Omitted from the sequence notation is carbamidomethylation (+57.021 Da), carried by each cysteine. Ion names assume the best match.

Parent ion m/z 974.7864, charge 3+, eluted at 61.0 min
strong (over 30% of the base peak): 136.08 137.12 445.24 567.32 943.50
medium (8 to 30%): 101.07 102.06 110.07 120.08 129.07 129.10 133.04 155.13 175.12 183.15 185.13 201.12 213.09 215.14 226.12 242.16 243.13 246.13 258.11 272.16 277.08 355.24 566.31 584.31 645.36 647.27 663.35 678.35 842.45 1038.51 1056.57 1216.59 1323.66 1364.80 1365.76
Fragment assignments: y5+ 567.32; imm. Y 136.08; y1-H2O+ 137.12; y8+ 943.50; imm. F 120.08; internal IT 215.14; y2+ 242.16; y7+ 842.45; a2+ 101.07; y3+ 355.24; internal PD 213.09; imm. C(cam) 133.04; b6+ 647.27; y9+ 1056.57; y6-NH3+ 678.35; y1+ 155.13; internal QP 226.12; imm. E 102.06; b3+ 258.11; internal EL 243.13; b2+ 129.07; internal LS 201.12; internal EM(ox) 277.08
Match: AGEM(ox)ELK(+8)PFNGEDYTCITFQPDLSK(+8) (confidence 90%)
Calculated mass: 2921.3434 Da
Precursor mass error: -2.1 ppm
Taxon: Homo sapiens

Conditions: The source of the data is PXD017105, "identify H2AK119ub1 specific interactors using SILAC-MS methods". The specimen is from Homo sapiens. Experimental condition: strain: HEK293T; material: nuclear extract pull-down; extract: mononucleosome pull-down, in-gel digest; bait: H2AK119ub1 mononucleosome and unmodified H2A mononucleosome mixed. The digestion used trypsin. Fragmentation by HCD; spectra measured on Q Exactive.